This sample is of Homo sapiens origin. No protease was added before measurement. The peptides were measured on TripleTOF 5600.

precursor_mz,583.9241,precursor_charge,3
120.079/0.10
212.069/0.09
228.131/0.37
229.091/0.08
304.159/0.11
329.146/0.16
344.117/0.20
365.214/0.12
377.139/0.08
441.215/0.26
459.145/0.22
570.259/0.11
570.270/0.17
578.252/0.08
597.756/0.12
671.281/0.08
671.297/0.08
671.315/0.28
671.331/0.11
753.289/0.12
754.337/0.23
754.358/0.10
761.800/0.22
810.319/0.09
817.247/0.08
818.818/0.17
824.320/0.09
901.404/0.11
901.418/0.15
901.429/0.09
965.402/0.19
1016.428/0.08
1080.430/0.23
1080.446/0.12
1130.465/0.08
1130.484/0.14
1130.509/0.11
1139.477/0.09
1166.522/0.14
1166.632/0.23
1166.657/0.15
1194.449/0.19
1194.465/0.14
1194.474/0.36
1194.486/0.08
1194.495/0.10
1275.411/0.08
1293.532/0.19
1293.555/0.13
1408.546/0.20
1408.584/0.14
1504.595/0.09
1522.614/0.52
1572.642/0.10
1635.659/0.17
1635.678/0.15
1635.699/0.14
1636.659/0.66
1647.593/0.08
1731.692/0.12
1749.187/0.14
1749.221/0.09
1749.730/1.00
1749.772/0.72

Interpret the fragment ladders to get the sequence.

The precursor, m/z 583.9241 with charge state 3+, has neutral mass 1748.750 Da.

Reading from the C-terminal end, the y series starts at water plus a proton (19.018):
y2 304.159: +285.141 = a gap (could be E + R, or V + W, in either order)
y3 441.215: +137.056 = H
y4 570.259: +129.044 = E
y5 671.315: +101.056 = T
y7 965.402: +294.087 = a gap (could be F + M(+15.99), or M + Y, or M(+15.99) + M(+15.99), in either order)
y8 1080.446: +115.044 = D
y9 1194.486: +114.040 = N
y10 1293.555: +99.069 = V
y11 1408.584: +115.029 = D
y12 1522.614: +114.030 = N
y13 1636.659: +114.045 = N
Difference between MH+ and the last y ion: 113.10 = L/I

So far the sequence reads LNNDVND<gap 294.087>TEH<gap 285.141>, with masses in place of the unread parts. L stands for leucine or isoleucine, which have the same mass.

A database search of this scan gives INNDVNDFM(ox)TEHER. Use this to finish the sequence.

294.087: FM(ox), 294.104 by calculation
285.141: ER, 285.144 by calculation
Total: 1748.742 Da calculated, 1748.750 Da from the precursor.

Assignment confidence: 99%
Assignments:
* 120.08 = F immonium
* 228.13 = b2
* 304.16 = y2
* 329.15 = internal NDV
* 344.12 = internal NND
* 441.22 = y3
* 570.26 = y4
* 578.25 = precursor-NH3(3+)
* 597.76 = y9(2+)
* 671.32 = y5
* 753.29 = y12-NH3(2+)
* 761.80 = y12(2+)
* 810.32 = y13-NH3(2+)
* 901.42 = y7-CH4SO
* 965.40 = y7
* 1080.45 = y8
* 1130.48 = y9-CH4SO
* 1194.49 = y9
* 1293.56 = y10
* 1408.58 = y11
* 1504.60 = y12-H2O
* 1522.61 = y12
* 1636.66 = y13
* 1749.73 = precursor